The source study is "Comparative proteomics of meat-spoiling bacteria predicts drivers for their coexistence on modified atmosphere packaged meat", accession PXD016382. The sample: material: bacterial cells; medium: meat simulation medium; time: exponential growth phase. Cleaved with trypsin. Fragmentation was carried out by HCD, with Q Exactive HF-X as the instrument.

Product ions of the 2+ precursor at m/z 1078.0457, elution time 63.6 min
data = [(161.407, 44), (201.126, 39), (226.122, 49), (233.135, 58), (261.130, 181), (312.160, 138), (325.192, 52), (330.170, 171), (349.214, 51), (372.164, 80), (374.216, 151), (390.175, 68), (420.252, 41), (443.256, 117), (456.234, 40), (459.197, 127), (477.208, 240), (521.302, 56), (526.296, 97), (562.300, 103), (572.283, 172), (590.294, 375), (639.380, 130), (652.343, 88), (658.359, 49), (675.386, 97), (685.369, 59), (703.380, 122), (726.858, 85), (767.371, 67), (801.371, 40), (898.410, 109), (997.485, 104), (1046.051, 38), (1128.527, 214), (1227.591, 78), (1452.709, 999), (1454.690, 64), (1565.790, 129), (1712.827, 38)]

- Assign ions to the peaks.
  y3 +TTK 349.214, y4 +A 420.252, y5 +T 521.302, y6 +M 652.343, y7 +D 767.371, y8 +M 898.410, y9 +V 997.485, y10 +M 1128.527, y11 +V 1227.591, y13 +PQ 1452.709, y13^2 726.858, y14 +L 1565.790, y15 +M(+15.99) 1712.827, b2 +IS 201.126, b3 +E 330.170, b4 +L 443.256, b5 +M(+15.99) 590.294, b6 +L 703.380, b3-H2O 312.160, b5-CH4SO 526.296, b5-H2O 572.283, b6-CH4SO 639.380, b6-H2O 685.369, a5 562.300, a6 675.386, precursor-CH4SO^2 1046.051, int. PQ 226.122, int. LM(+15.99)-CO 233.135, int. LM(+15.99) 261.130, int. PQV 325.192, int. ELM(+15.99)-H2O 372.164, int. LM(+15.99)L 374.216, int. ELM(+15.99) 390.175, int. PQVM 456.234, int. SELM(+15.99) 477.208

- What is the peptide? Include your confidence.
  ISELM(+15.99)LPQVMVMDMTATTK
P(correct): 99%

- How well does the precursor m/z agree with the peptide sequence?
  Referenced to the computed m/z of 1078.0295, the error is +15.0 ppm.